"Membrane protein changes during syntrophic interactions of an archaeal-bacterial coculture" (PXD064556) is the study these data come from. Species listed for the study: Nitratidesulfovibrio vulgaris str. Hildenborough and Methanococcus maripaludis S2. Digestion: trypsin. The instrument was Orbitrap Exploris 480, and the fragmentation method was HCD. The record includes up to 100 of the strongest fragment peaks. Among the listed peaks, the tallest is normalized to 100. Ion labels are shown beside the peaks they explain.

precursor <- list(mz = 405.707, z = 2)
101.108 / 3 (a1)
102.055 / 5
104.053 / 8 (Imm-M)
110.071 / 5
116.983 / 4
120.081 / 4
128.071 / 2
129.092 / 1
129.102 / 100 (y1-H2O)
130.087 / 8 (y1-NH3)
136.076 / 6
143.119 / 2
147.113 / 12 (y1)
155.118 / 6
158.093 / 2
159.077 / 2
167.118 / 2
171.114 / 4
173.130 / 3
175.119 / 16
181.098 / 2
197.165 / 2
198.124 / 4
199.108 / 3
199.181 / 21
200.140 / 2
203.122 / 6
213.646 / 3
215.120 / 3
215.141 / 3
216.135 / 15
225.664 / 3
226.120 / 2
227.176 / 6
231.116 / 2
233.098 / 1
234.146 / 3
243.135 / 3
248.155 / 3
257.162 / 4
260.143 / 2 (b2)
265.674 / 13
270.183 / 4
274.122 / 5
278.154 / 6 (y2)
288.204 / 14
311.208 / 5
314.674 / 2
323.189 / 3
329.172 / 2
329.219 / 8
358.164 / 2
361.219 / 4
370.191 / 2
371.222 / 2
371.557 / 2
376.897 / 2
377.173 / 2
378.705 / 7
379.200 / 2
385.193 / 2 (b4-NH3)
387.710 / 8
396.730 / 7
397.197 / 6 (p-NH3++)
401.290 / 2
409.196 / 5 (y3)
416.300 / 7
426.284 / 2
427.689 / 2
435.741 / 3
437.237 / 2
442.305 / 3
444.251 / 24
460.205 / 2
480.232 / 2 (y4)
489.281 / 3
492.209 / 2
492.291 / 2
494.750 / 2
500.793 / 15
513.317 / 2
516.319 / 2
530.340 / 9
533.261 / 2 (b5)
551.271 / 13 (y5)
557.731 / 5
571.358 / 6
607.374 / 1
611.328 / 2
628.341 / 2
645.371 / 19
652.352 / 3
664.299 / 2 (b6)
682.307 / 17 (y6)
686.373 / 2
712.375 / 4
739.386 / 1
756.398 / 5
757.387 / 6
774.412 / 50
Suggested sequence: KMAAMMK
Match probability: 0.90
Other candidates: -
Theoretical neutral mass: 809.3962 Da
Intensity explained: 30%
Bond coverage: 6 of 6
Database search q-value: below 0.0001
Taxon: Methanococcus maripaludis
Probably co-isolated: SKIIEDNKIR/3 at m/z 405.91, with y1 175.119, b2 216.135, y2 288.204, b3 329.219, y3 416.300, b4 442.305, y4 530.340, y5 645.371, b6 686.373, y6 774.412